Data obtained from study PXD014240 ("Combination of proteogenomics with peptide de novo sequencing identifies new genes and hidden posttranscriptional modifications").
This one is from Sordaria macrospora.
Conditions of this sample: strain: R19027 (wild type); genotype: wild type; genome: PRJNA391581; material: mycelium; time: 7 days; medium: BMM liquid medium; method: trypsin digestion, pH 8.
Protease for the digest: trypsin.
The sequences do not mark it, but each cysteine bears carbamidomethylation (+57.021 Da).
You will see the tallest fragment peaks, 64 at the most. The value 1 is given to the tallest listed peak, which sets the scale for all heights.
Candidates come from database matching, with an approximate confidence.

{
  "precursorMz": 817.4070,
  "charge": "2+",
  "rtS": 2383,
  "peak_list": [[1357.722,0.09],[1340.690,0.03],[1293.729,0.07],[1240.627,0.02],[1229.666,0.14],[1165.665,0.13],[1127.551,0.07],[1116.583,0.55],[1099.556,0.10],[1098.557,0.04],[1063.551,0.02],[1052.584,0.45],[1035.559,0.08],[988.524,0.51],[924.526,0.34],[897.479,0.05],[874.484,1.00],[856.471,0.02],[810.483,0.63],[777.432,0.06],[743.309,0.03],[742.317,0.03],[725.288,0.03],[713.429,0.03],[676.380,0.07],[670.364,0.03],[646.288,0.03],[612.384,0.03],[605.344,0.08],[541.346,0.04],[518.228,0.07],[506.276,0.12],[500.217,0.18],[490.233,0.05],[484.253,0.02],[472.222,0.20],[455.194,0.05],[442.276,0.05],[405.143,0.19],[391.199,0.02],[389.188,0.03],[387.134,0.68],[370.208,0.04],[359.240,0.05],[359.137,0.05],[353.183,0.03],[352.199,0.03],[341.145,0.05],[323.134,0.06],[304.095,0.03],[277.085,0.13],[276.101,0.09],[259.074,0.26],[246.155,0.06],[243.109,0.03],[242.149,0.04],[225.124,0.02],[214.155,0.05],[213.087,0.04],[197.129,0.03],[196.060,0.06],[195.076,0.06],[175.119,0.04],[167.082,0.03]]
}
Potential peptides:
1) EM[Oxidation]QIQNPTAVM[Oxidation]IAR: 0.99
PTMs: oxidation on M2 and oxidation on M11
Formula: C67H116N20O23S2
Monoisotopic mass: 1632.7964 Da
Precursor error: +1.9 ppm
Intensity explained: 87%
Backbone bonds with an ion: 12 of 13
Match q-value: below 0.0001
Source protein: T-complex protein 1 subunit zeta (SMACR_06051, A0A8S8ZLC5)
Position in protein: 66-79
Neutral mass: 1632.799 Da
Labelled peaks: y1 at 175.119, y2 at 246.155, y3 at 359.240, y4 at 506.276, y5 at 605.344, y6 at 676.380, y7 at 777.432, y8 at 874.484, y9 at 988.524, y10 at 1116.583, y11 at 1229.666, y12 at 1357.722, b2 at 277.085, b3 at 405.143, b4 at 518.228, b5 at 646.288, y4-CH4SO at 442.276, y5-CH4SO at 541.346, y6-CH4SO at 612.384, y7-CH4SO at 713.429, y8-CH4SO at 810.483, y8-H2O at 856.471, y9-CH4SO at 924.526, y10-CH4SO at 1052.584, y10-NH3 at 1099.556, y11-CH4SO at 1165.665, y12-CH4SO at 1293.729, y12-NH3 at 1340.690, y12-H2O²⁺ at 670.364, b2-CH4SO at 213.087, b2-H2O at 259.074, b3-CH4SO at 341.145, b3-H2O at 387.134, b4-H2O at 500.217, b6-H2O at 742.317, b6-NH3 at 743.309, a4 at 490.233, int(QI-CO) at 214.155, int(QI) at 242.149, int(QN) at 243.109, int(M[Oxidation]Q) at 276.101, int(QIQ) at 370.208, int(M[Oxidation]QI) at 389.188, int(QIQN) at 484.253